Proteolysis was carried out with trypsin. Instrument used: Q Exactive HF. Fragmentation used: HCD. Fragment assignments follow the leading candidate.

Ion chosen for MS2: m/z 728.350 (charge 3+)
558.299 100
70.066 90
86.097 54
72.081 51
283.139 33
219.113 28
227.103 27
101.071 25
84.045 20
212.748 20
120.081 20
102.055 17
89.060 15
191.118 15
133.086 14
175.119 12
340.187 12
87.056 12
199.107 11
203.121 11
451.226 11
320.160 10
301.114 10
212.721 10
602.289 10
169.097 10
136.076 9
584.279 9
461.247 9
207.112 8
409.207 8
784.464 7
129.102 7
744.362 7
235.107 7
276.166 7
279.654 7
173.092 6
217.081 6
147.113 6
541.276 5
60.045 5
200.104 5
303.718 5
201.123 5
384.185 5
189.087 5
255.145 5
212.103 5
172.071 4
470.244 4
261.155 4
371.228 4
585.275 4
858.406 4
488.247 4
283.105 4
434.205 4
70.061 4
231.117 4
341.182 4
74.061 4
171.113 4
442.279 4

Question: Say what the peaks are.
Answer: {"y1+ +R": 175.119, "y2+ +T": 276.166, "y4+ +GQ": 461.247, "y5+ +P": 558.299, "y5++": 279.654, "y7+ +GE": 744.362, "y8+ +N": 858.406, "b2+ +FA": 219.113, "b3+ +T": 320.160, "b5+ +PA": 488.247, "b6+ +N": 602.289, "y5-NH3+": 541.276, "b5-H2O+": 470.244, "b6-H2O+": 584.279, "a2+": 191.118, "PA internal": 169.097, "TP-CO internal": 171.113, "NG internal": 172.071, "AT internal": 173.092, "SE-CO internal": 189.087, "TP internal": 199.107, "LS internal": 201.123, "NP internal": 212.103, "SE internal": 217.081, "PE internal": 227.103, "ENG-H2O internal": 283.105, "PAN internal": 283.139, "ENG internal": 301.114, "PEL internal": 340.187, "ATPA internal": 341.182, "TPAN internal": 384.185, "PANPA internal": 451.226, "immonium S": 60.045, "immonium P": 70.066, "immonium T": 74.061, "immonium E-H2O": 84.045, "immonium L/I": 86.097, "immonium N": 87.056, "immonium Q": 101.071, "immonium E": 102.055, "immonium F": 120.081}

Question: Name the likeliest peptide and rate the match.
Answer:
1. FATPANPAPELSENGEPGQTR (very high, 99%)

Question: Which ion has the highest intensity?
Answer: At m/z 558.299: y5+, corresponding to the last 5 residues (PGQTR), charge 1+.

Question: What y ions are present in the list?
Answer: y1, y2, y4, y5, y7 and y8.